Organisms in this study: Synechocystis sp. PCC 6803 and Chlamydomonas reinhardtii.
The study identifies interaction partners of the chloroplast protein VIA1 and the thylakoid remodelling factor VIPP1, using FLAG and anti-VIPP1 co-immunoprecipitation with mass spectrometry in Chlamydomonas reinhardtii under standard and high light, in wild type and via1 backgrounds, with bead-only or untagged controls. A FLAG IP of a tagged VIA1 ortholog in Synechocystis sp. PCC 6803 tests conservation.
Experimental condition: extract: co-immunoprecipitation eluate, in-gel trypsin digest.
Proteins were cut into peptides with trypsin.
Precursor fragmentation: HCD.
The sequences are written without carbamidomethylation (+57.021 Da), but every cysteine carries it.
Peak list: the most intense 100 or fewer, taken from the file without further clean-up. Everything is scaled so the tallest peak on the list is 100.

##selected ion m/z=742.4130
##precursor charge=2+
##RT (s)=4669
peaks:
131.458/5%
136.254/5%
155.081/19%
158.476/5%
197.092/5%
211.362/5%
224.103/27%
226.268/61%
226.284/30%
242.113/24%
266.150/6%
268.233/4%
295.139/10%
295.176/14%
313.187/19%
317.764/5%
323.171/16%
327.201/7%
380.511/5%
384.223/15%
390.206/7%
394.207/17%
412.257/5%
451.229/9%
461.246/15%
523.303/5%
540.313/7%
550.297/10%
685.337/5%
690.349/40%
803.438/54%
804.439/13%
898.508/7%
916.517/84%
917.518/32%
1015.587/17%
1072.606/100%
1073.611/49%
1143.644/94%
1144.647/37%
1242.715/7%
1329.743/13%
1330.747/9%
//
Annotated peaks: 390.206 [y4+], 461.246 [y5+], 690.349 [y7+], 803.438 [y8+], 916.517 [y9+], 1015.587 [y10+], 1072.606 [y11+], 1143.644 [y12+], 1242.715 [y13+], 1329.743 [y14+], 155.081 [b2+], 242.113 [b3+], 898.508 [y9-H2O+], 224.103 [b3-H2O+], 323.171 [b4-H2O+], 394.207 [b5-H2O+], 451.229 [b6-H2O+], 550.297 [b7-H2O+], 327.201 [internal-VAGV], 804.439 [y8+ iso1], 917.518 [y9+ iso1], 1073.611 [y11+ iso1], 1144.647 [y12+ iso1], 1330.747 [y14+ iso1]
Top hit: GPSVAGVLLTQAGASR
Confidence: 0.99
Other possibilities: n/a
Chemical formula: C63H110N20O21
Cleavages seen: 10 of 15
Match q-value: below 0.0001
Protein: Phosphate acetyltransferase (CHLRE_17g699000v5, A0A2K3CNT9)
Residues: 351-366
Species: Chlamydomonas reinhardtii
Measured neutral mass: 1482.811 Da
Order not fixed by the main ion series: G1-P2, T10-Q11, G13-R16